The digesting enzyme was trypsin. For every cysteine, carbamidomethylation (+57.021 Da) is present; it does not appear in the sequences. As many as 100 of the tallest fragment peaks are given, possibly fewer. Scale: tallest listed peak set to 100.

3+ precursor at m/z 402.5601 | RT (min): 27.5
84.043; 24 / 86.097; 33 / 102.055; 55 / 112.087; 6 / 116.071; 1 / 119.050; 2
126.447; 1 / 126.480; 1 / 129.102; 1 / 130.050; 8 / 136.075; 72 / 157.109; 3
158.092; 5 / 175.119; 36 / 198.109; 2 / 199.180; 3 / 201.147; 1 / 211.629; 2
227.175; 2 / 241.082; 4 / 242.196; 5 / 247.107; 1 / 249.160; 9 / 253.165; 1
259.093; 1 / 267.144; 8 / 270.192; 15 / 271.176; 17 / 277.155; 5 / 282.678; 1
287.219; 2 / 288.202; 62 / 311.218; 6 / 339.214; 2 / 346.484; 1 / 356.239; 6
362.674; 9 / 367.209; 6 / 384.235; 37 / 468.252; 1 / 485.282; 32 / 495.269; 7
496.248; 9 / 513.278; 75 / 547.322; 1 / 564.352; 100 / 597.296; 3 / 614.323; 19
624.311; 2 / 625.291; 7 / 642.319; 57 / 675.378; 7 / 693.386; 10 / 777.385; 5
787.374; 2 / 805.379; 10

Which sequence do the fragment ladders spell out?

Precursor (3+) at m/z 402.5601: neutral mass 1204.658 Da.

Here is the y series, read from the C-terminus and starting from water plus a proton (19.018):
y1 175.119: +156.101 = R
y2 288.202: +113.083 = L/I
y4 564.352: +276.150 = a gap consistent with L/I + Y
y5 693.386: +129.034 = E
Whole peptide (MH+) minus the last y ion: 512.28 = a stretch of undetermined residues

In the b series, reading runs from the N-terminus and begins at a proton (1.007):
b2 270.192: +269.185 = a gap consistent with L/I + R
b3 384.235: +114.043 = N
b4 513.278: +129.043 = E
b5 642.319: +129.041 = E
b6 805.379: +163.060 = Y
The gap from the last b ion to the whole peptide (MH+, less water) is 382.28, which corresponds to a stretch of undetermined residues

Given the precursor mass, the b ion at 805.379 and the y ion at 288.202 break bonds that are 113.09 apart: L/I

Together the steps give [269.185]NEEYLLR, with each open stretch written as its mass. Read L as L or I.

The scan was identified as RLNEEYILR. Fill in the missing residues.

269.185 Da is RL, whose residues add up to 269.185.
Total: 1204.656 Da calculated, 1204.658 Da from the precursor.

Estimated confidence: almost certain, 99%
Peak assignments: 84.043 -> imm(E-H2O); 86.097 -> imm(L/I); 102.055 -> imm(E); 112.087 -> imm(R-NH3); 136.075 -> imm(Y); 157.109 -> y1-H2O; 158.092 -> y1-NH3; 175.119 -> y1; 199.180 -> internal IL-CO; 201.147 -> y3^2; 227.175 -> internal IL; 241.082 -> internal EE-H2O; 242.196 -> a2; 249.160 -> internal YI-CO; 253.165 -> b2-NH3; 259.093 -> internal EE; 270.192 -> b2; 271.176 -> y2-NH3; 277.155 -> internal YI; 282.678 -> y4^2; 288.202 -> y2; 356.239 -> a3; 367.209 -> b3-NH3; 384.235 -> b3; 485.282 -> a4; 495.269 -> b4-H2O; 496.248 -> b4-NH3; 513.278 -> b4; 547.322 -> y4-NH3; 564.352 -> y4; 614.323 -> a5; 624.311 -> b5-H2O; 625.291 -> b5-NH3; 642.319 -> b5; 675.378 -> y5-H2O; 693.386 -> y5; 777.385 -> a6; 787.374 -> b6-H2O; 805.379 -> b6